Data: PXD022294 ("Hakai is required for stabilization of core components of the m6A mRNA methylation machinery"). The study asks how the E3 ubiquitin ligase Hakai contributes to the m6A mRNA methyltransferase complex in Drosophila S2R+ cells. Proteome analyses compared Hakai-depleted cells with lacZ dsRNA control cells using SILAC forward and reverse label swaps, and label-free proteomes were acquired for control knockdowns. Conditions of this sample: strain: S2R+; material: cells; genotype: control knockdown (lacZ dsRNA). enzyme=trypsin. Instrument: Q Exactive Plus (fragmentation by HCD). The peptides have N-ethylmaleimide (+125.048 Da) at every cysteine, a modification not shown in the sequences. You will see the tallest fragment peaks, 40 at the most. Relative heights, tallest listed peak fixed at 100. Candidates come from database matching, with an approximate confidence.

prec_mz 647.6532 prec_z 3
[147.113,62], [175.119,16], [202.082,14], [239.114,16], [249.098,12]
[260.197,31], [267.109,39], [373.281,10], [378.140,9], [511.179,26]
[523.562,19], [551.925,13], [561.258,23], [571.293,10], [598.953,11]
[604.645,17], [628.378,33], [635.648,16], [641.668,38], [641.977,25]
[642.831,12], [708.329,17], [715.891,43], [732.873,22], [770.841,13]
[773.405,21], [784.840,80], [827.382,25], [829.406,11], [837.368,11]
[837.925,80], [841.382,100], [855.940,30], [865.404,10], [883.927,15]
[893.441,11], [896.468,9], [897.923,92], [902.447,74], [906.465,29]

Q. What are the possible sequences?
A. HEEDKQNSWREEILK (confidence 99%)

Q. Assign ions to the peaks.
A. y1 (147.11) | internal NS (202.08) | a2 (239.11) | b2-H2O (249.10) | y2 (260.20) | b2 (267.11) | y3 (373.28) | b3-H2O (378.14) | b4 (511.18) | precursor-NH3^3 (641.98) | y11^2 (715.89) | y12^2 (773.41) | b12^2 (784.84) | y13-NH3^2 (829.41) | y13^2 (837.93) | b13^2 (841.38) | y14-H2O^2 (893.44) | b14^2 (897.92) | y14^2 (902.45)

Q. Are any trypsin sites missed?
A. Yes: after K5 and R10 (2 in all).